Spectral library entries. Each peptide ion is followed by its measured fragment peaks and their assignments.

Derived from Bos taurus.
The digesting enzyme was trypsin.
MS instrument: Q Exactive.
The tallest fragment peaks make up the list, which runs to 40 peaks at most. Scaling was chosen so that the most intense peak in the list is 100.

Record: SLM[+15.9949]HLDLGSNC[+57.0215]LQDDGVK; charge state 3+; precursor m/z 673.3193
110.072 / 28 = imm H,
120.082 / 23,
129.103 / 41 = y1-H2O,
130.087 / 17 = y1-NH3,
133.044 / 33 = imm C(cam),
136.076 / 54,
147.114 / 38 = y1,
157.134 / 15,
173.129 / 58 = a2,
175.120 / 24,
185.166 / 15,
199.181 / 15,
201.124 / 39 = b2,
202.581 / 26,
202.586 / 24,
210.026 / 23,
239.115 / 31,
242.114 / 14,
272.173 / 15,
302.310 / 35,
303.204 / 24 = y3,
313.152 / 18,
418.231 / 21 = y4,
533.259 / 45 = y5,
619.620 / 15,
643.307 / 14 = y6-H2O,
644.290 / 25 = y6-NH3,
661.317 / 100 = y6,
713.331 / 40 = b6,
772.432 / 16,
774.401 / 64 = y7,
826.416 / 24 = b7,
850.353 / 15,
876.445 / 18,
880.401 / 15,
883.436 / 27 = b8,
934.433 / 30 = y8,
965.381 / 19,
970.468 / 15 = b9,
1064.539 / 15
Confidence: secure, 98%

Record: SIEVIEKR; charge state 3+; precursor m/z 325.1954
102.056 / 5 = imm E,
104.054 / 4,
112.076 / 19,
120.082 / 13,
128.108 / 9,
129.103 / 10,
136.076 / 5,
147.113 / 4,
155.119 / 5,
156.103 / 3,
173.129 / 100 = a2,
175.120 / 22 = y1,
183.114 / 21 = b2-H2O,
185.166 / 4,
187.145 / 7,
201.124 / 47 = b2,
211.109 / 5 = int(EV-H2O),
214.038 / 4,
215.140 / 9 = int(IE-CO),
229.119 / 9 = int(EV),
240.135 / 3,
242.654 / 3,
243.135 / 11 = int(IE),
244.167 / 4,
251.167 / 22,
273.175 / 11 = y4++,
295.178 / 3,
303.215 / 32 = y2,
322.709 / 6 = y5++,
330.167 / 3 = b3,
371.242 / 3,
378.225 / 35 = y6-H2O++,
387.231 / 7 = y6++,
414.247 / 5 = y3-H2O,
420.229 / 3,
432.258 / 40 = y3,
435.240 / 5,
545.343 / 47 = y4,
644.411 / 13 = y5,
773.454 / 7 = y6
Confidence: secure, 99%

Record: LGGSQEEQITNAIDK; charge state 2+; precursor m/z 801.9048
129.103 / 52 = y1-H2O,
130.066 / 29,
147.114 / 35 = y1,
159.092 / 20,
171.114 / 21 = b2,
201.124 / 21,
216.099 / 15 = int(SQ),
226.156 / 18,
228.135 / 21 = b3,
244.166 / 37,
262.141 / 86 = y2,
285.084 / 17,
297.157 / 13 = b4-H2O,
302.172 / 14,
302.314 / 86,
303.095 / 34,
315.168 / 22 = b4,
332.194 / 14,
341.220 / 100,
375.225 / 32 = y3,
443.226 / 13 = b5,
446.263 / 29 = y4,
459.186 / 13,
560.306 / 27 = y5,
572.270 / 14 = b6,
661.354 / 91 = y6,
684.316 / 15,
774.439 / 58 = y7,
793.390 / 13 = precursor-NH3++,
830.409 / 18,
885.469 / 16 = y8-NH3,
885.912 / 14,
902.497 / 44 = y8,
942.456 / 16 = b9,
1031.539 / 79 = y9,
1058.525 / 33,
1160.583 / 94 = y10,
1186.616 / 23,
1288.566 / 17,
1288.643 / 16 = y11
Confidence: secure, 99%